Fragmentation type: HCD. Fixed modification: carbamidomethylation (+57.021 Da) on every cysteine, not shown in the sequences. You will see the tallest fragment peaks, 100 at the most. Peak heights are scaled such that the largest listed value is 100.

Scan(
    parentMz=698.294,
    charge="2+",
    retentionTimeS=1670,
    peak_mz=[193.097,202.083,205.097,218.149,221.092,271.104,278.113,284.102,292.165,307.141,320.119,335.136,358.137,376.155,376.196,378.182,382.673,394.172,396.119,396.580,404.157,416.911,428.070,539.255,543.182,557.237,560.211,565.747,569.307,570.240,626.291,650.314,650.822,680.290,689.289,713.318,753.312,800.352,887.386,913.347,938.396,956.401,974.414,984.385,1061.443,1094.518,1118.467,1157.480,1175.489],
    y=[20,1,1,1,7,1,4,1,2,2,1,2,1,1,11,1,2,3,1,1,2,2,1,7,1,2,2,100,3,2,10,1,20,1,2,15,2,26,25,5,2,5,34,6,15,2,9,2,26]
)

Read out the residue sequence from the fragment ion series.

The precursor appears at m/z 698.294 with charge 2+; its neutral mass is 1394.573 Da.

y ladder, starting at 19.018 for water plus a proton, read from the C-terminus:
y? 376.196: +357.178 = an open gap
y? 539.255: +163.059 = Y
y? 626.291: +87.036 = S
y? 713.318: +87.027 = S
y? 800.352: +87.034 = S
y? 887.386: +87.034 = S
y? 974.414: +87.028 = S
y? 1061.443: +87.029 = S
y? 1118.467: +57.024 = G
y? 1175.489: +57.022 = G
How far from the last y ion to MH+? 220.09 = a gap that could be G + Y

b series, read from the N-terminus, beginning at a proton (1.007):
b2 221.092: +220.085 = a gap that could be G + Y
b3 278.113: +57.021 = G
b4 335.136: +57.023 = G

Sequence with mass gaps: (220.085 Da)GGSSSSSSY(357.178 Da).

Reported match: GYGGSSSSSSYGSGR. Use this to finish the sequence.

220.085 Da is GY, whose residues add up to 220.085.
357.178 Da is GSGR, whose residues add up to 357.176.
Whole peptide: calculated 1394.570 Da, measured 1394.573.

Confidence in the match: 0.99
Peak annotations:
193.097 a2
202.083 internal GGS
221.092 b2
278.113 b3
307.141 a4
335.136 b4
376.196 y4
404.157 b5-H2O
539.255 y5
626.291 y6
689.289 p-H2O(2+)
713.318 y7
800.352 y8
887.386 y9
956.401 y10-H2O
974.414 y10
1061.443 y11
1118.467 y12
1157.480 y13-H2O
1175.489 y13